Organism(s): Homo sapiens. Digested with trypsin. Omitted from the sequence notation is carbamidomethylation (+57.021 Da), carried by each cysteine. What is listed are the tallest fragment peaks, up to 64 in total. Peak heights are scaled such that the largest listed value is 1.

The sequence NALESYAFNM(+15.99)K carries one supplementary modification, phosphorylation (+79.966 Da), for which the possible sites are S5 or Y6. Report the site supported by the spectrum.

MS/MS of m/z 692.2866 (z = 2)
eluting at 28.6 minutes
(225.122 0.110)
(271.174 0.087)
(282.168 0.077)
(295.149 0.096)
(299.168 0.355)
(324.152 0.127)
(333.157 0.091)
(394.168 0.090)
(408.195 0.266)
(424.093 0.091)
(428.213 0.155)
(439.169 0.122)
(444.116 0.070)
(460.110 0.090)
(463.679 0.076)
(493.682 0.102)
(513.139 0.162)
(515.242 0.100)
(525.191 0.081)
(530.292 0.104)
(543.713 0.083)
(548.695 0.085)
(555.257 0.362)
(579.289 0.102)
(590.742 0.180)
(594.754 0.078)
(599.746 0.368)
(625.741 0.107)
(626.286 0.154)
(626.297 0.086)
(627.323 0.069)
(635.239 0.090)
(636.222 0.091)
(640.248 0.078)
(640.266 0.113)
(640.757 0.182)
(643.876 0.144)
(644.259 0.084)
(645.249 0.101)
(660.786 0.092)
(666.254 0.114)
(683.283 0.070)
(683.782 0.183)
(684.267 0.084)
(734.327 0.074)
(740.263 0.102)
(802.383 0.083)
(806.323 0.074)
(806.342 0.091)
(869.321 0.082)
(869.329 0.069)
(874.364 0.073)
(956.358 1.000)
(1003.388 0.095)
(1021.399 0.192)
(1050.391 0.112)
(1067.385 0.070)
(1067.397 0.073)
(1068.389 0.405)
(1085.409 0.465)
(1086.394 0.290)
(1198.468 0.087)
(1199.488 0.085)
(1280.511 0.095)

Placement on Y6 fits b5 at 515.242 and y6 at 869.329; placement on S5 does not. The site turns out to be Y6: NALESY(+79.97)AFNM(+15.99)K.

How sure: near certain, 99%
Identified fragments:
m/z 408.195: y3
m/z 555.257: y4
m/z 626.297: y5
m/z 869.329: y6
m/z 956.358: y7
m/z 1085.409: y8
m/z 1198.468: y9
m/z 599.746: y9 2+
m/z 299.168: b3
m/z 428.213: b4
m/z 515.242: b5
m/z 1021.399: y8-CH4SO
m/z 1067.385: y8-H2O
m/z 1068.389: y8-NH3
m/z 590.742: y9-H2O 2+
m/z 740.263: b6-H2O
m/z 271.174: a3
m/z 683.283: p-H2O 2+
m/z 683.782: p-NH3 2+
m/z 333.157: internal AFN
m/z 460.110: internal ESY(+79.97)